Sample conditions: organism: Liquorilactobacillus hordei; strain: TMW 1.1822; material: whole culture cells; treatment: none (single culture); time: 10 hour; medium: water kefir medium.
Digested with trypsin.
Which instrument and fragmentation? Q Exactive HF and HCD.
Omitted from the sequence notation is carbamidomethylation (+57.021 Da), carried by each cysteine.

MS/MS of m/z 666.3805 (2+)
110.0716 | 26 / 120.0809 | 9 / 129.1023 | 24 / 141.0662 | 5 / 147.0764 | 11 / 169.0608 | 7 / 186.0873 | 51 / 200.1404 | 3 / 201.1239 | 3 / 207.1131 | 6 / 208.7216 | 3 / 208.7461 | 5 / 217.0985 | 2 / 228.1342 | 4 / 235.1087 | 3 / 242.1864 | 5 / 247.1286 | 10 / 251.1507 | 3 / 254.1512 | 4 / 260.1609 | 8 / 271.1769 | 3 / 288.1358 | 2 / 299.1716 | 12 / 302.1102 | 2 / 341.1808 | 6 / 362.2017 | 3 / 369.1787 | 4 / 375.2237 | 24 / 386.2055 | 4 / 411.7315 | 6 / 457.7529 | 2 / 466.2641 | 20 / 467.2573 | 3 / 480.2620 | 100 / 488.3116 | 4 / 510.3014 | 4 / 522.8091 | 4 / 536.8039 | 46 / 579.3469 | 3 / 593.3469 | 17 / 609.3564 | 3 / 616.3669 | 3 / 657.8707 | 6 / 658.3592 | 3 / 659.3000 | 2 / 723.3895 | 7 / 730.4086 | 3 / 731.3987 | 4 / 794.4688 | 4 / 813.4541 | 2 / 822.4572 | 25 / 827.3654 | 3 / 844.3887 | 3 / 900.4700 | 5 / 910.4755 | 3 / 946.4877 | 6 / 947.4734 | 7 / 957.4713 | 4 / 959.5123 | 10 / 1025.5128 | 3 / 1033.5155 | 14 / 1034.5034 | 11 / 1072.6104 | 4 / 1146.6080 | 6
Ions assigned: 147.0764 -> y1, 260.1609 -> y2, 510.3014 -> y4, 723.3895 -> b7, 362.2017 -> b7^2, 822.4572 -> b8, 411.7315 -> b8^2, 959.5123 -> b9, 480.2620 -> b9^2, 1072.6104 -> b10, 536.8039 -> b10^2, 593.3469 -> b11^2, 657.8707 -> p-NH3^2, 251.1507 -> internal HI, 110.0716 -> immonium H
Peptide call: RGPQAVNVHILQ
Chance of being right: 0.99
Other possibilities: none found
Elemental formula: C58H98N20O16 | Calculated monoisotopic mass: 1330.7470 Da | Precursor mass error: -0.4 ppm | Bond coverage: 5 of 11 | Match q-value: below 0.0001 | Protein match: Cold-shock protein (BSQ49_04675, A0A3Q8CYE7) | Species: Liquorilactobacillus hordei | Neutral mass: 1330.746 Da
Further peaks fit a co-eluting peptide: ANLSSENQIKID (2+, m/z 666.34): 186.0873 -> b2, 247.1286 -> y2, 299.1716 -> b3, 375.2237 -> y3, 386.2055 -> b4, 488.3116 -> y4, 616.3669 -> y5, 730.4086 -> y6, 946.4877 -> y8, 1033.5155 -> y9